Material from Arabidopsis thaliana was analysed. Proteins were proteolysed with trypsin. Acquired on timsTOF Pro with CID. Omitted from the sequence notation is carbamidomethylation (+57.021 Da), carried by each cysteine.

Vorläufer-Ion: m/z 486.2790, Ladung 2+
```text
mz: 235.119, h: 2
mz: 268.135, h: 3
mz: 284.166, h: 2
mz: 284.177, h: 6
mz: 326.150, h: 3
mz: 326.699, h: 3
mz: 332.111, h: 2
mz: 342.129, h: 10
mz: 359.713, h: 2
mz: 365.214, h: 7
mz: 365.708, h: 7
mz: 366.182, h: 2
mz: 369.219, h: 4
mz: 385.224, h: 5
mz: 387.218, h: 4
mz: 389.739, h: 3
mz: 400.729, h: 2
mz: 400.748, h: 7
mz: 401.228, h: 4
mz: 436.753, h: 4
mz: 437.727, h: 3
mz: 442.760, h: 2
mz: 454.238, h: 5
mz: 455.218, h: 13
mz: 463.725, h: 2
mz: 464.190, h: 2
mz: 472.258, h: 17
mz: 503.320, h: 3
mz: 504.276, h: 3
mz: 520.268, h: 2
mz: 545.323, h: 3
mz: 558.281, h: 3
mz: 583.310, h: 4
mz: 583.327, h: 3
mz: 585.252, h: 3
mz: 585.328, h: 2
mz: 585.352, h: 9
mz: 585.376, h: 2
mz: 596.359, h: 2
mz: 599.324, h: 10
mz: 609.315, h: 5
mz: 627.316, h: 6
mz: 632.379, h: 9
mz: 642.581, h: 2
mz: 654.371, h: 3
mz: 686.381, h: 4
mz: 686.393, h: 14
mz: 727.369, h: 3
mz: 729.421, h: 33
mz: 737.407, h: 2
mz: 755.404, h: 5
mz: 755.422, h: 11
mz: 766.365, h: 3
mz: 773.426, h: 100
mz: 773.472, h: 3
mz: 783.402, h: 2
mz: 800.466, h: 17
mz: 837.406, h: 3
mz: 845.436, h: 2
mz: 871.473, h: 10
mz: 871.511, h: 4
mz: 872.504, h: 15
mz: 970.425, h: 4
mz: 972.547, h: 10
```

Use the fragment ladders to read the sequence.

Converting the precursor at m/z 486.2790 (2+) to neutral mass gives 970.543 Da.

The y series is read from the C-terminus and starts from water plus a proton (19.018):
y2 284.177: +265.159 = a gap (could be H + K, in either order)
y3 385.224: +101.047 = T
y4 472.258: +87.034 = S
y5 585.328: +113.070 = L/I
y6 686.381: +101.053 = T
y7 773.426: +87.045 = S
y8 872.504: +99.078 = V
What is left from the last y ion to MH+: 99.05 = V

Reading, N- to C-terminus: VVSTLST{265.159} (unresolved stretches are given as masses). L is written for L/I.

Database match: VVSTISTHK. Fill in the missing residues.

The gap of 265.159 is HK, calculated 265.154.
Total: 970.545 Da calculated, 970.543 Da from the precursor.

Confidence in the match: confident, 99%
Peak annotations:
284.166	y5-H2O++
284.177	y2
326.150	internal STH
369.219	b4-H2O
385.224	y3
387.218	b4
436.753	y8++
454.238	y4-H2O
455.218	y4-NH3
472.258	y4
585.328	y5
686.381	y6
755.404	y7-H2O
773.426	y7
872.504	y8